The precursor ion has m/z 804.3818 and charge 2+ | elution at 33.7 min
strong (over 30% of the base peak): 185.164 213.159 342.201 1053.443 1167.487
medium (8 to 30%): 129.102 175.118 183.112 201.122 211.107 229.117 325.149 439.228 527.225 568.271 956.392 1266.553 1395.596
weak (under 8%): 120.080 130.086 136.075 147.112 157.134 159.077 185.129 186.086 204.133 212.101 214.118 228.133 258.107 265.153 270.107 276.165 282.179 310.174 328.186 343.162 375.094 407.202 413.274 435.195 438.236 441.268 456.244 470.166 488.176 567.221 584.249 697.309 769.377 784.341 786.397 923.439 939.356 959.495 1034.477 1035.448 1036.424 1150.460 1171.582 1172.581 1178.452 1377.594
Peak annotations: {"Imm-Y": 136.075, "y1": 175.118, "a2": 185.164, "internal VE-CO": 201.122, "internal VE-H2O": 211.107, "internal NP": 212.101, "b2": 213.159, "internal VN": 214.118, "internal VE": 229.117, "internal PD(cam)": 270.107, "y2": 276.165, "internal VEV-H2O": 310.174, "internal EVN-H2O": 325.149, "internal VEV": 328.186, "b3": 342.201, "internal EVN": 343.162, "a4": 413.274, "y3": 439.228, "b4": 441.268, "y8²⁺": 527.225, "y4": 568.271, "y9²⁺": 584.249, "y5": 697.309, "y6": 784.341, "y7-NH3": 939.356, "y7": 956.392, "y8-NH3": 1036.424, "y8": 1053.443, "y9-NH3": 1150.460, "y9": 1167.487, "y10": 1266.553, "y11-H2O": 1377.594, "y11": 1395.596}
Peptide candidates:
1. LVEVNPD(cam)SEEYTR (90%)
Theoretical neutral mass: 1606.7475 Da
Mass error: +1.0 ppm
Share of listed intensity explained: 80%
Bonds covered: 11 of 12
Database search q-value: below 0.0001
Species: Phaeodactylum tricornutum

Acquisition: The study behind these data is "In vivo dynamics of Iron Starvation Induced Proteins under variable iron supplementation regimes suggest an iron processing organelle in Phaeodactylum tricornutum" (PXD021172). The sample comes from Phaeodactylum tricornutum. Sample details: material: cells. The peptides result from digestion with trypsin. The peptides were measured on Q Exactive Plus.